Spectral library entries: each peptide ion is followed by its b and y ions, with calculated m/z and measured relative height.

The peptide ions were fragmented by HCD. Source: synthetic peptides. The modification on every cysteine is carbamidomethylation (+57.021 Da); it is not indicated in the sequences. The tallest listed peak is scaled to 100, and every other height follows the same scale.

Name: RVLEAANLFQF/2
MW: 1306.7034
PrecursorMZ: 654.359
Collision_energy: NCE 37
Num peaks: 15
166.086 14 y1
256.177 1 b2
285.174 2 b5++
294.145 6 y2
320.692 2 b6++
369.261 3 b3
377.714 2 b7++
434.256 5 b8++
498.303 13 b4
569.341 19 b5
640.378 21 b6
754.421 100 b7
867.505 46 b8
1014.573 22 b9
1142.632 2 b10

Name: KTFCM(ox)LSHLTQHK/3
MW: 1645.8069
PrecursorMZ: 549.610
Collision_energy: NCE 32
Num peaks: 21
147.113 100 y1
230.150 20 b2
284.172 60 y2
382.214 30 y6++
511.233 20 b8++
513.278 50 y4
537.249 10 b4
567.775 10 b9++
618.299 20 b10++
626.362 60 y5
635.805 40 y10++
684.284 10 b5
709.339 50 y11++
750.858 30 b12++
759.863 70 y12++
763.421 40 y6
797.368 20 b6
850.453 40 y7
884.400 10 b7
963.537 20 y8
1110.572 10 y9

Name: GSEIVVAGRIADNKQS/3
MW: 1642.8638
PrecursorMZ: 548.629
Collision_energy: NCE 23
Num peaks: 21
106.050 1 y1
145.061 7 b2
234.108 3 y2
274.103 23 b3
387.187 20 b4
435.246 4 b9++
466.251 2 y8++
476.246 5 y4
486.256 13 b5
494.762 25 y9++
527.306 3 b11++
530.281 38 y10++
579.815 80 y11++
585.324 4 b6
591.273 4 y5
629.349 100 y12++
656.361 4 b7
662.310 3 y6
685.891 35 y13++
750.412 12 y14++
775.394 1 y7

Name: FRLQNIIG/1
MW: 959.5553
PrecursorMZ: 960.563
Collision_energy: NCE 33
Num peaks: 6
304.177 80 b2
417.261 86 b3
545.319 35 b4
659.362 98 b5
772.446 76 b6
885.531 100 b7

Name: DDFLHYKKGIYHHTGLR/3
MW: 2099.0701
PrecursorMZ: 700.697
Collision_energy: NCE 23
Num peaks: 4
583.331 50 y5
736.910 100 y12++
759.380 50 b12++
805.439 100 y13++

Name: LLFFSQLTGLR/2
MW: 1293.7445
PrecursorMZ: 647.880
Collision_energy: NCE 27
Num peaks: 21
175.119 7 y1
227.175 73 b2
288.203 2 y2
345.224 17 y3
374.244 31 b3
387.727 2 y7++
446.272 23 y4
461.261 4 y8++
521.312 4 b4
534.795 35 y9++
559.356 20 y5
591.338 5 y10++
608.344 2 b5
687.415 21 y6
736.403 3 b6
774.447 91 y7
849.487 3 b7
921.515 78 y8
950.535 2 b8
1068.584 100 y9
1181.668 5 y10

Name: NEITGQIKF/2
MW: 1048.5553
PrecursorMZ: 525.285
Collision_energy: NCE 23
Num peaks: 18
166.086 18 y1
244.093 92 b2
294.181 23 y2
347.200 1 y6++
357.177 47 b3
403.742 4 y7++
407.265 6 y3
442.745 10 b8++
458.225 12 b4
468.263 4 y8++
535.324 3 y4
592.345 29 y5
643.305 7 b6
693.393 100 y6
756.389 23 b7
806.477 100 y7
884.484 7 b8
935.520 3 y8

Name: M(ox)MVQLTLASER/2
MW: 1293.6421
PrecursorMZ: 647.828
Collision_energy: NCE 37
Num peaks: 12
175.119 34 y1
279.083 90 b2
304.162 5 y2
378.152 19 b3
391.194 12 y3
462.231 23 y4
506.210 4 b4
575.315 21 y5
676.362 59 y6
789.446 63 y7
917.505 81 y8
1016.573 100 y9

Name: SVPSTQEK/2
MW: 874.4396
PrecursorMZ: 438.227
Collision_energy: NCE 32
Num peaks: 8
147.113 8 y1
187.108 16 b2
276.155 5 y2
345.177 100 y6++
404.214 3 y3
505.262 19 y4
592.294 55 y5
689.346 65 y6

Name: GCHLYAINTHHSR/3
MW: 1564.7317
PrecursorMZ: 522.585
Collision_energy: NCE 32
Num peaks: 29
175.119 17 y1
200.109 6 y3++
218.059 15 b2
262.151 30 y2
268.638 27 y4++
319.162 18 y5++
351.655 2 b6++
355.118 65 b3
376.183 30 y6++
399.210 89 y3
432.725 33 y7++
468.202 18 b4
468.244 26 y8++
515.742 2 b9++
536.269 56 y4
549.776 100 y9++
606.318 65 y10++
631.266 23 b5
637.316 39 y5
674.847 44 y11++
702.303 50 b6
751.359 77 y6
815.387 21 b7
864.443 18 y7
929.430 8 b8
935.481 26 y8
1030.477 3 b9
1098.544 29 y9
1211.628 6 y10

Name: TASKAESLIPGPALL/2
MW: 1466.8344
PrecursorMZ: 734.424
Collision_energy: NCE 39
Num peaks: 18
132.102 4 y1
173.092 14 b2
245.186 32 y2
260.124 5 b3
316.223 3 y3
338.169 1 b7++
388.219 10 b4
413.276 40 y4
451.253 2 b9++
459.256 20 b5
470.297 9 y5
567.350 100 y6
588.299 19 b6
675.331 9 b7
680.434 5 y7
788.415 28 b8
901.499 21 b9
1055.573 7 b11

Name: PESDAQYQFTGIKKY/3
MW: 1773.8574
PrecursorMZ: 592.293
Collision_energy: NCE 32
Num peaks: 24
182.081 89 y1
227.103 100 b2
276.181 2 y4++
304.692 13 y5++
310.176 86 y2
314.135 26 b3
355.216 34 y6++
428.750 31 y7++
429.162 38 b4
438.271 69 y3
492.779 16 y8++
500.199 79 b5
551.355 10 y4
574.311 23 y9++
608.377 70 y5
628.257 19 b6
638.340 3 y10++
709.424 87 y6
791.321 33 b7
797.399 3 b14++
856.493 74 y7
919.379 3 b8
984.551 20 y8
1147.615 13 y9